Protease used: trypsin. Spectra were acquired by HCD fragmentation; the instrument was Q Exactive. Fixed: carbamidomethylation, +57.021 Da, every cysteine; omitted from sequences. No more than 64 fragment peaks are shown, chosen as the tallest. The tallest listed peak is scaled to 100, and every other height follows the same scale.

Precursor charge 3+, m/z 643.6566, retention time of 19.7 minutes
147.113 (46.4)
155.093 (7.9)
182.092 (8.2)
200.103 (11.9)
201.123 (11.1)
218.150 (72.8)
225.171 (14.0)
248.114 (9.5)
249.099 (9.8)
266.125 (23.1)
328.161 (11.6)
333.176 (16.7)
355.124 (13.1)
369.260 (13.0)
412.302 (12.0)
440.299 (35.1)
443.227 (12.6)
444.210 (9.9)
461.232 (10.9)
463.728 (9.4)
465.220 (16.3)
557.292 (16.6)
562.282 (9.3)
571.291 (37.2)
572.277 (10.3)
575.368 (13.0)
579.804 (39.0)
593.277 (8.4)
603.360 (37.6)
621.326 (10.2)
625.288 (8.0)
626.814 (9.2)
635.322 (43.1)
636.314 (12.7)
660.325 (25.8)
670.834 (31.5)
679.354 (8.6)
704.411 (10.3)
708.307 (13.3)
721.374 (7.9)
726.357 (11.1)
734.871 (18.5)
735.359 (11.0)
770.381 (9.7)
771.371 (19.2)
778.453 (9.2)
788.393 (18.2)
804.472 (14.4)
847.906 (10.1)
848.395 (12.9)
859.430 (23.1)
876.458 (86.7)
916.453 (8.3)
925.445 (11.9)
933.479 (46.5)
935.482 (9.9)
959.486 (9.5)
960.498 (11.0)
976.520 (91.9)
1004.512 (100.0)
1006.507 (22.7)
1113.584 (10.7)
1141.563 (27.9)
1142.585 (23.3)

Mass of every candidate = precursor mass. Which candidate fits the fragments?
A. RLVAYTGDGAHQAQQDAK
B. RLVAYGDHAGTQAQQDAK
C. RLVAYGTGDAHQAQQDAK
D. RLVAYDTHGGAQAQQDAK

Best fit: A

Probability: 99%
Peak annotations: 147.113 -> y(1), 200.103 -> internal QA, 201.123 -> y(2)-NH3, 218.150 -> y(2), 266.125 -> internal HQ, 328.161 -> internal QAQ, 333.176 -> y(3), 369.260 -> b(3), 412.302 -> a(4), 440.299 -> b(4), 443.227 -> y(4)-H2O, 444.210 -> y(4)-NH3, 461.232 -> y(4), 465.220 -> internal HQAQ, 562.282 -> b(11)-H2O++, 571.291 -> b(11)++, 572.277 -> y(5)-NH3, 575.368 -> a(5), 603.360 -> b(5), 626.814 -> b(12)-NH3++, 635.322 -> b(12)++, 660.325 -> y(6), 670.834 -> b(13)++, 704.411 -> b(6), 726.357 -> b(14)-NH3++, 734.871 -> b(14)++, 770.381 -> y(7)-H2O, 771.371 -> y(7)-NH3, 788.393 -> y(7), 847.906 -> b(16)-NH3++, 859.430 -> b(8)-NH3, 876.458 -> b(8), 916.453 -> b(9)-NH3, 925.445 -> y(8), 933.479 -> b(9), 976.520 -> a(10), 1004.512 -> b(10), 1113.584 -> a(11), 1141.563 -> b(11)